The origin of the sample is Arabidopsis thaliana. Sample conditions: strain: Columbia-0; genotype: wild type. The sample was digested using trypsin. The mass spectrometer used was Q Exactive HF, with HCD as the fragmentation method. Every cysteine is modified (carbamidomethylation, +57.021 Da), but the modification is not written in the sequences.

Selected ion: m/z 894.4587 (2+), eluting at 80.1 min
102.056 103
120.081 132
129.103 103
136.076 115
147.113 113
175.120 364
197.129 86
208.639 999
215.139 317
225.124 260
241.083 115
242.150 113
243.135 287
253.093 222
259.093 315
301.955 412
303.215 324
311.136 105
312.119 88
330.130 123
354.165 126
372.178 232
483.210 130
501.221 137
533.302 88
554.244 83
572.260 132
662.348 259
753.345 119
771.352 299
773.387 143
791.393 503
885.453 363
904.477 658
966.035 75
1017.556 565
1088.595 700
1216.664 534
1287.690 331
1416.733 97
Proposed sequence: ELEEAQALLEETEKR
Certainty: near certain
Error: +4.5 ppm
Matched intensity: 76%
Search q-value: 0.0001
Precursor neutral mass: 1786.903 Da
Fragment matches: 1088.595 -> y9; 904.477 -> y7; 1017.556 -> y8; 1216.664 -> y10; 791.393 -> y6; 175.120 -> y1; 885.453 -> parent-H2O++; 1287.690 -> y11; 303.215 -> y2; 215.139 -> a2; 259.093 -> int. EE; 771.352 -> b7; 243.135 -> b2; 225.124 -> b2-H2O; 662.348 -> y5; 372.178 -> b3; 773.387 -> y13++; 501.221 -> b4; 572.260 -> b5; 483.210 -> b4-H2O; 354.165 -> b3-H2O; 330.130 -> int. EEA; 753.345 -> b7-H2O; 241.083 -> int. EE-H2O; 102.056 -> a1; 1416.733 -> y12; 312.119 -> int. EEA-H2O; 533.302 -> y4; 554.244 -> b5-H2O